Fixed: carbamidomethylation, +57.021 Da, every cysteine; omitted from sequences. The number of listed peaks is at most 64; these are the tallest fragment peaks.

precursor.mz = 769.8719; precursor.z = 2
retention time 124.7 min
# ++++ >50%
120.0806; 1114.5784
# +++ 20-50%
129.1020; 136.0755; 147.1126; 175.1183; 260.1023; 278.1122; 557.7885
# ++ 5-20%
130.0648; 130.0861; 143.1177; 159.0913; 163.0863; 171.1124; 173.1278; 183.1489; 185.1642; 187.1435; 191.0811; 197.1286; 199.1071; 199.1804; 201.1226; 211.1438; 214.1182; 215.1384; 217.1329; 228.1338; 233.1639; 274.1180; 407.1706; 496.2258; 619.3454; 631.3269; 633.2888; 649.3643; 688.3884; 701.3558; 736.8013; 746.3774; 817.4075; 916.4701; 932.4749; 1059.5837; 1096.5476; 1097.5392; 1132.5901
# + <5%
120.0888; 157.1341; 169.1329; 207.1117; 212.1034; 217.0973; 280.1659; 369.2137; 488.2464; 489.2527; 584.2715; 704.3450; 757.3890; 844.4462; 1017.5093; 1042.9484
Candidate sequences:
- (+43.01)-FSFPTVALHSMMK, 0.90
Chemical formula: C70H107N17O18S2 | Monoisotopic mass: 1537.7421 Da | Bonds covered: 10 of 12 | Protein: Probable ATP-dependent RNA helicase DDX49 (DDX49, Q9Y6V7) | Residues: 271-283 | Order not fixed by the main ion series: S10-M12
Peak identities: 120.0806 imm(F); 129.1020 y_1-H2O; 130.0861 y_1-NH3; 143.1177 internal VA-CO; 147.1126 y_1; 163.0863 a_1; 171.1124 internal VA; 173.1278 internal TV-CO; 191.0811 b_1; 199.1071 internal PT; 201.1226 internal TV; 260.1023 b_2-H2O; 278.1122 b_2; 369.2137 internal PTVA; 407.1706 b_3-H2O; 496.2258 y_4; 557.7885 y_10++; 631.3269 y_11++; 633.2888 y_5; 704.3450 b_6-H2O; 746.3774 y_6; 817.4075 y_7; 916.4701 y_8; 1017.5093 y_9; 1096.5476 y_10-H2O; 1097.5392 y_10-NH3; 1114.5784 y_10

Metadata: Sampled organism(s): Homo sapiens. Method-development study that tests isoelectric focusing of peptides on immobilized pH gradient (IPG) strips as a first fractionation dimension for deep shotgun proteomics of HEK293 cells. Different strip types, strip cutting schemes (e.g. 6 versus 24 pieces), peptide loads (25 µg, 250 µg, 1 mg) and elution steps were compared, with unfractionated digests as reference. Recorded for this sample: run type: fraction series; strain: HEK293; material: cells; dose: 1 mg peptide; fraction: 06. Proteolysis was carried out with trypsin. The peptide ions were fragmented by HCD.